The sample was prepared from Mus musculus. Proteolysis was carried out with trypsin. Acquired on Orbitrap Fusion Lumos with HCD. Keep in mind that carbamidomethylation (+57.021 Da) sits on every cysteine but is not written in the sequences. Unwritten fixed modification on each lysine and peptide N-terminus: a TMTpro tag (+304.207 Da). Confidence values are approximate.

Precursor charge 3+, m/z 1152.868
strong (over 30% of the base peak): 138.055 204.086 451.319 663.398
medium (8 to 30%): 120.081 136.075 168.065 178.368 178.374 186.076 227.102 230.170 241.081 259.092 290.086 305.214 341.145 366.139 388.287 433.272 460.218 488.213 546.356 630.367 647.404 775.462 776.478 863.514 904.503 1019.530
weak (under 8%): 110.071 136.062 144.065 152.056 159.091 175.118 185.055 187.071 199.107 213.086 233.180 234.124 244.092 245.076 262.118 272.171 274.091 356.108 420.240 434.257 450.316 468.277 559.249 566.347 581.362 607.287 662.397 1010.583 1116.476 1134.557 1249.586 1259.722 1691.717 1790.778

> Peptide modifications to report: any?
Yes, record phosphorylation on S9.

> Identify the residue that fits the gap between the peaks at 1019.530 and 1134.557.
Difference 115.027, in line with aspartate (D) (residue mass 115.027).

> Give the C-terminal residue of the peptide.
K, that is, lysine.

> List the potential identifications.
QITQEDDDS(+79.97)DEEVAPENFFSLPDK - 99%

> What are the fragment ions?
120.08 is F immonium; 305.21 is cleaved tag; 341.15 is internal-PEN; 433.27 is b1; 451.32 is y1; 488.21 is internal-PENF; 546.36 is b2; 566.35 is y2; 647.40 is b3; 663.40 is y3; 775.46 is b4; 776.48 is y4; 863.51 is y5; 904.50 is b5; 1010.58 is y6; 1019.53 is b6; 1134.56 is b7; 1249.59 is b8; 1691.72 is b12-H3PO4; 1790.78 is b13-H3PO4